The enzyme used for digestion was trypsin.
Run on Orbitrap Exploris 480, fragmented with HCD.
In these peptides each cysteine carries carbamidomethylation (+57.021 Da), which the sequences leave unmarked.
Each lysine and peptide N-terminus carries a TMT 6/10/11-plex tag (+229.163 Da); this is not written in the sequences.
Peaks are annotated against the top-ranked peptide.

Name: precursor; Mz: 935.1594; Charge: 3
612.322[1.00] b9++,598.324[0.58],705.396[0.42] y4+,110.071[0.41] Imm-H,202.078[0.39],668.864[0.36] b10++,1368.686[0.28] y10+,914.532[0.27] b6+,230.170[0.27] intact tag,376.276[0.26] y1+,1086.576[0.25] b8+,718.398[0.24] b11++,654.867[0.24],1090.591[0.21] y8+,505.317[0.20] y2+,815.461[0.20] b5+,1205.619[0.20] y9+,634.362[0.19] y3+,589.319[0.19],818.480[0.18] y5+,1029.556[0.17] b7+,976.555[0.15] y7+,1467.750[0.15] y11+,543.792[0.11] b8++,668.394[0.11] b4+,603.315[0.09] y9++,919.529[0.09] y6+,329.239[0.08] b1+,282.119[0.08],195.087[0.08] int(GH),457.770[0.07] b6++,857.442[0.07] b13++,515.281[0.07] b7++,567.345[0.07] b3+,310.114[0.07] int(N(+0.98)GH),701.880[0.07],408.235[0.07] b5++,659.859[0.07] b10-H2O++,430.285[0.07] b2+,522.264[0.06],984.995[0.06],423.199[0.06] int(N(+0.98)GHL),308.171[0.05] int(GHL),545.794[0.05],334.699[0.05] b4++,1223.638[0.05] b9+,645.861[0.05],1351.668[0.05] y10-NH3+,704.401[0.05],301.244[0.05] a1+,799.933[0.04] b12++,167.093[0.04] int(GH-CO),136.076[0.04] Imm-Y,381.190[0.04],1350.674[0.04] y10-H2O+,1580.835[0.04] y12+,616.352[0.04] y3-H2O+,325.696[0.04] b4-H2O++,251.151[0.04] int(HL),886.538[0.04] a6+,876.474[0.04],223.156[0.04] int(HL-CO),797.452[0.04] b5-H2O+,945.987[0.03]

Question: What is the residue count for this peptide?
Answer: Residue count: 21.

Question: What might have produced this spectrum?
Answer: VTHTFVN(+0.98)GHLVYDNGTIAEEK, probability 0.99

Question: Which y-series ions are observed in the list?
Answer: y1, y2, y3, y4, y5, y6, y7, y8, y9, y10, y11 and y12.

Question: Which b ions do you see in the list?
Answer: b1, b2, b3, b4, b5, b6, b7, b8, b9, b10, b11, b12 and b13.

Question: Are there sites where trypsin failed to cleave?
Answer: Zero.